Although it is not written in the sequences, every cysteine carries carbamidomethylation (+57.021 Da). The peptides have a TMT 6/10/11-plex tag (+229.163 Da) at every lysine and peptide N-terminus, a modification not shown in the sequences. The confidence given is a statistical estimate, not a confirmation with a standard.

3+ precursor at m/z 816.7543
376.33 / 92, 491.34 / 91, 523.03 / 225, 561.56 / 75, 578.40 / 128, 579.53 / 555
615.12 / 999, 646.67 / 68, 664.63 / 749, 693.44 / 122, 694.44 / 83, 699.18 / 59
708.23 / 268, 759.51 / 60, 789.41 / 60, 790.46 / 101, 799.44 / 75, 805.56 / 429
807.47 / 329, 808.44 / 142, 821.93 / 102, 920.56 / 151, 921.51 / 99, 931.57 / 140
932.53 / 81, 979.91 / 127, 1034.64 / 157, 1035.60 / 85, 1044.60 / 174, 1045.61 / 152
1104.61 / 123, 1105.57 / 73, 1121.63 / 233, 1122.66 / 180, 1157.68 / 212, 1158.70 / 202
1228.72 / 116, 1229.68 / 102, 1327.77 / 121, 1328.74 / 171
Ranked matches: {"EVDADGDLIAVSNLNDSDK": "near certain"}
Modified residues: only the fixed ones
Chemical formula: C97[13C]8H172N24[15N]2O40
Cleavages seen: 12 of 18
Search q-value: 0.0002
Protein: Gasdermin-E (GSDME, O60443)
Protein positions: 12-30
Organism: Homo sapiens
Interpreted peaks: y1 (376.33) | y2 (491.34) | y3 (578.40) | y4 (693.44) | y5 (807.47) | y6 (920.56) | y7 (1034.64) | y8 (1121.63) | y8^2 (561.56) | y10^2 (646.67) | b7 (931.57) | b8 (1044.60) | b8^2 (523.03) | b9 (1157.68) | b9^2 (579.53) | b10 (1228.72) | b10^2 (615.12) | b11 (1327.77) | b11^2 (664.63) | b12^2 (708.23) | b14^2 (821.93) | b17^2 (979.91) | y5-H2O (789.41) | y5-NH3 (790.46) | y8-NH3 (1104.61) | b6-NH3 (799.44) | b12-H2O^2 (699.18) | y5 13C (808.44) | y6 13C (921.51) | b7 13C (932.53) | y7 13C (1035.60) | y8-NH3 13C (1105.57) | y8 13C (1122.66) | b10 13C (1229.68)

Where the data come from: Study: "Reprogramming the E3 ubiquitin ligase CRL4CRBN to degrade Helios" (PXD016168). The sample is from Homo sapiens. Sample details: run type: fraction series; strain: Jurkat; material: cells; health: T-cell acute lymphoblastic leukemia cell line; time: 4 hours; tmt channels: vehicle (DMSO) x3, ALV1 1 µM, ALV2 1 µM; fraction: 16. Protease: trypsin. How were the spectra acquired? On Orbitrap Fusion Lumos, using CID. Expect fragment mass errors of up to 0.5 m/z.